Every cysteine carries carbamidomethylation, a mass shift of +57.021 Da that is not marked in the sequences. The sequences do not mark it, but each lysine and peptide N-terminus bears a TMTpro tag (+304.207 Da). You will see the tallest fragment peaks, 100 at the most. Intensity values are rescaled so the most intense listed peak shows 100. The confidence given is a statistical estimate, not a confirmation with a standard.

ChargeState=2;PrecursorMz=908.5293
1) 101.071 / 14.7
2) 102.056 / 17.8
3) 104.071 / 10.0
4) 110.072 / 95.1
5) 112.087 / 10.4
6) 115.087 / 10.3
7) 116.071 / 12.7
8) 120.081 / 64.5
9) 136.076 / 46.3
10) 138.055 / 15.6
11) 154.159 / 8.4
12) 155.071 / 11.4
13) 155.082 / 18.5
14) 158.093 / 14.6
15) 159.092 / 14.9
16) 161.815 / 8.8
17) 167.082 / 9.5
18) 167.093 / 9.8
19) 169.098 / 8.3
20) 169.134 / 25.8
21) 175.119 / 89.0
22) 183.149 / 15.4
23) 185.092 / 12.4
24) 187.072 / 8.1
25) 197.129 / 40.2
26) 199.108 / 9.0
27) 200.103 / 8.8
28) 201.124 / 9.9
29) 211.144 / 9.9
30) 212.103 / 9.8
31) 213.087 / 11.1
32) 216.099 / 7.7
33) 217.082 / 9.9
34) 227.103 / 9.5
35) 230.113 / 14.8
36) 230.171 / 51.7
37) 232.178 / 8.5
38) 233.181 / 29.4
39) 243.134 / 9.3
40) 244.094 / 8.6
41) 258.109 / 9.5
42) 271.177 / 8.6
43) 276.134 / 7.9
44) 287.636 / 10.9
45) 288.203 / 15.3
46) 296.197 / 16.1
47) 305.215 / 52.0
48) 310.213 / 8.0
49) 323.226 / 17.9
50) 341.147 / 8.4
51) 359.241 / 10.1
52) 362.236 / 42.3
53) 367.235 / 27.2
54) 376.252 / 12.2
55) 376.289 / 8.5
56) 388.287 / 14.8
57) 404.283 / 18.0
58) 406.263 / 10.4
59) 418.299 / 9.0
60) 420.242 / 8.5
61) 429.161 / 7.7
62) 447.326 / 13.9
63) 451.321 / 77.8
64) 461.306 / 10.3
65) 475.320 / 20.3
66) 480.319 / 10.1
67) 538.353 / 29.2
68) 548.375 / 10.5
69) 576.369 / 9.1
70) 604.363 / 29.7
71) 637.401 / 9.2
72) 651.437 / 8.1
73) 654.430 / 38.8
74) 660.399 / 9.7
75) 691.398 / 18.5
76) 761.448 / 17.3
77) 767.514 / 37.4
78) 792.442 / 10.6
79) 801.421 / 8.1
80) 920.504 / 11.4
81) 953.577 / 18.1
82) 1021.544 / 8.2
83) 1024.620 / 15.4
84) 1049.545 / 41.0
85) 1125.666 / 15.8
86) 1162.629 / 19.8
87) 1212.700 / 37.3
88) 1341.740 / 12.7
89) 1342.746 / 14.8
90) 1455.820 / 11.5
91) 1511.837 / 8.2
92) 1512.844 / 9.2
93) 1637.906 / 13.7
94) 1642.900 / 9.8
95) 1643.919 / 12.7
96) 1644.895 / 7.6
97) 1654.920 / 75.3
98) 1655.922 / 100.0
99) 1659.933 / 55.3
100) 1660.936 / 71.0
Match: GLESTAGEIPVVAIR, probability 0.99
Mods: only the fixed ones; Chemical formula: C74[13C]7H139N19[15N]2O25; Theoretical neutral mass: 1815.0427 Da; Precursor error: +0.8 ppm; Share of listed intensity explained: 36%; Backbone bonds with an ion: 12 of 14; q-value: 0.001; From protein: Protein disulfide-isomerase A3 (PDIA3, P30101); Residues: 315-329; Species: Homo sapiens; Observed mass: 1815.044 Da
Fragment annotation: 102.06 is immonium E, 112.09 is immonium R-17, 158.09 is y1-17, 175.12 is y1, 212.10 is internal TAG-18, 230.11 is internal TAG, 258.11 is internal AGE, 271.18 is y2-17, 288.20 is y2, 296.20 is internal PVV, 305.22 is intact tag, 310.21 is internal IPV, 359.24 is y3, 362.24 is b1, 367.24 is internal PVVA, 447.33 is a2, 475.32 is b2, 480.32 is internal PVVAI, 576.37 is a3, 604.36 is b3, 637.40 is y6-17, 654.43 is y6, 691.40 is b4, 767.51 is y7, 792.44 is b5, 920.50 is b7, 953.58 is y9, 1021.54 is a8, 1024.62 is y10, 1049.55 is b8, 1125.67 is y11, 1162.63 is b9, 1212.70 is y12, 1341.74 is y13, 1342.75 is y13 isotope

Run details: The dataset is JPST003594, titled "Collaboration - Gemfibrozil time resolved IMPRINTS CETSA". This sample is of Homo sapiens origin. Recorded for this sample: strain: PC3; fraction: 7. Proteins were proteolysed with trypsin. Mass spectrometer Q Exactive, fragmentation HCD.